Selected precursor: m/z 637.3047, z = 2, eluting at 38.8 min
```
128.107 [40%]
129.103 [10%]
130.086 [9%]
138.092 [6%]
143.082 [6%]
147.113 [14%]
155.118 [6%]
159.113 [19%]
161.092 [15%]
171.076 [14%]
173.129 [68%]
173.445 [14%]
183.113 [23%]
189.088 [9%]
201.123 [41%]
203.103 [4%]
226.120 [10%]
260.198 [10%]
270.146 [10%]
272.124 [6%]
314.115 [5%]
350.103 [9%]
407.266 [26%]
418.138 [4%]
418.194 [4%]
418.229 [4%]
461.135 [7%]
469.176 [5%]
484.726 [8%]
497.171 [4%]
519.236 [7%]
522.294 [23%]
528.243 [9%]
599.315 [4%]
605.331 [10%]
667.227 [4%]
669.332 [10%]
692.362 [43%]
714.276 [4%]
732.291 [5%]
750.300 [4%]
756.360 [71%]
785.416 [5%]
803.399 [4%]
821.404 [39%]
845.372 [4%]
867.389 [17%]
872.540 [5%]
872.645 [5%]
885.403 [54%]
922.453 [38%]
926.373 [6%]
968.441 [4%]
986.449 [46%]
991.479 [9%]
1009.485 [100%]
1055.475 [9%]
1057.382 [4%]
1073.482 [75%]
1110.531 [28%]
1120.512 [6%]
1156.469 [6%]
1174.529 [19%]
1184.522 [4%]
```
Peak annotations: 147.113: y1 | 260.198: y2 | 407.266: y3 | 522.294: y4 | 669.332: y5 | 756.360: y6 | 885.403: y7 | 986.449: y8 | 1073.482: y9 | 1174.529: y10 | 201.123: b2 | 129.103: y1-H2O | 130.086: y1-NH3 | 605.331: y5-CH4SO | 692.362: y6-CH4SO | 821.404: y7-CH4SO | 867.389: y7-H2O | 922.453: y8-CH4SO | 968.441: y8-H2O | 484.726: y8-H2O++ | 1009.485: y9-CH4SO | 1055.475: y9-H2O | 528.243: y9-H2O++ | 1110.531: y10-CH4SO | 183.113: b2-H2O | 270.146: b3-H2O | 173.129: a2 | 161.092: int. TS-CO | 171.076: int. TS-H2O | 189.088: int. TS | 350.103: int. SM(+15.99)D | 497.171: int. SM(+15.99)DF
Likeliest peptide: VTSTESM(+15.99)DFLK (confidence 99%)
Modifications: oxidation on M7
Calculated monoisotopic mass: 1272.5908 Da
Explained intensity: 79%
Protein: Nardilysin (NRDC, O43847)
Protein positions: 865-875

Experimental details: The sample derives from Homo sapiens. No protease step here; the peptides were measured undigested. The peptides were measured on Orbitrap Fusion.